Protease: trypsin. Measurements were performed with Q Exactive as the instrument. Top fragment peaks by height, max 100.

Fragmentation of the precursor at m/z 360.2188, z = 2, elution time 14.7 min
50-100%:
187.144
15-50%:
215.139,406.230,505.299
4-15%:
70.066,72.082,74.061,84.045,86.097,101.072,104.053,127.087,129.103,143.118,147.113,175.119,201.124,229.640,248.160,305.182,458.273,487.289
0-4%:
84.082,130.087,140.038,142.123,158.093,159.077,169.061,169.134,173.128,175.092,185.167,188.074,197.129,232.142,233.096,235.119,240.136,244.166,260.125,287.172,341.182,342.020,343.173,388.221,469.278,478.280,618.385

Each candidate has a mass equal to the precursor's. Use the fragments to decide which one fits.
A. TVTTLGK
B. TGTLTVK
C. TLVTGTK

The peptide is TLVTGTK (C). Matching b and y ions: 3 for A, 4 for B and 7 for C.

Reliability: 0.99
Marked peaks: a2 = 187.144 | y5 = 505.299 | y4 = 406.230 | b2 = 215.139 | y3 = 305.182 | L/I immonium = 86.097 | V immonium = 72.082 | a1 = 74.061 | y1 = 147.113 | y1-H2O = 129.103 | y5-H2O = 487.289 | y2 = 248.160 | internal VT = 201.124 | y6 = 618.385 | K-NH3 immonium = 84.082 | internal VT-CO = 173.128 | y1-NH3 = 130.087 | y4-H2O = 388.221 | y3-H2O = 287.172 | internal TG = 159.077 | internal TGT = 260.125 | b2-H2O = 197.129